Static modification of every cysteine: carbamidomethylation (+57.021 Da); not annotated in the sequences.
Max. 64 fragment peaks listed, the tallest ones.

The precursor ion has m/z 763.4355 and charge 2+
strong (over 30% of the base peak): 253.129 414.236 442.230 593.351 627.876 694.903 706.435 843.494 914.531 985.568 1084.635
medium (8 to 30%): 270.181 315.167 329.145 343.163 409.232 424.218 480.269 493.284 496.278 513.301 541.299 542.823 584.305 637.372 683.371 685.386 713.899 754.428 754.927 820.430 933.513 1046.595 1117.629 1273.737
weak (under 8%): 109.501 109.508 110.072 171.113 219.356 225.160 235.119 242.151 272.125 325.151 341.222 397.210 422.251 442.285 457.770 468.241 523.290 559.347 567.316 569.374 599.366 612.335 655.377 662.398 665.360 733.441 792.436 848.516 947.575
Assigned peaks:
253.129	y2 +PH
409.232	y3 +R
480.269	y4 +A
593.351	y5 +I
706.435	y6 +I
843.494	y7 +H
422.251	y7²⁺
914.531	y8 +A
457.770	y8²⁺
985.568	y9 +A
493.284	y9²⁺
1084.635	y10 +V
542.823	y10²⁺
599.366	y11²⁺ +L
627.876	y12²⁺ +G
685.386	y13²⁺ +D
713.899	y14²⁺ +G
272.125	b3 +VGD
329.145	b4 +G
442.230	b5 +L
541.299	b6 +V
612.335	b7 +A
683.371	b8 +A
820.430	b9 +H
933.513	b10 +I
1046.595	b11 +I
1117.629	b12 +A
1273.737	b13 +R
637.372	b13²⁺
235.119	y2-H2O
424.218	b5-H2O
523.290	b6-H2O
665.360	b8-H2O
414.236	a5
513.301	a6
655.377	a8
792.436	a9
754.428	precursor-H2O²⁺
171.113	int. GL
242.151	int. VAA
270.181	int. GLV
343.163	int. GDGL
110.072	H immonium
754.927	precursor-H2O²⁺ isotope
Rank 1: VGDGLVAAHIIARPH
Match confidence: almost certain, 99%
Modifications: none
Elemental formula: C68H112N22O18
Theoretical neutral mass: 1524.8525 Da
Mass error: +2.6 ppm
Intensity explained: 89%
Bond coverage: 13 of 14
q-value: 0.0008
Measured neutral mass: 1524.856 Da
Specificity: one end was not made by the enzyme

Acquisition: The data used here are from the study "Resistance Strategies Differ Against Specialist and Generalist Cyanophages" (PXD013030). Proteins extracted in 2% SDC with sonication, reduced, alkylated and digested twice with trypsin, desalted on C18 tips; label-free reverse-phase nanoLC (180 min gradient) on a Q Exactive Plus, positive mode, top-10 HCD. Recorded for this sample: organism: Synechococcus; treatment: cyanophage infection. Cleavage enzyme: trypsin. For these spectra the fragmentation method was HCD.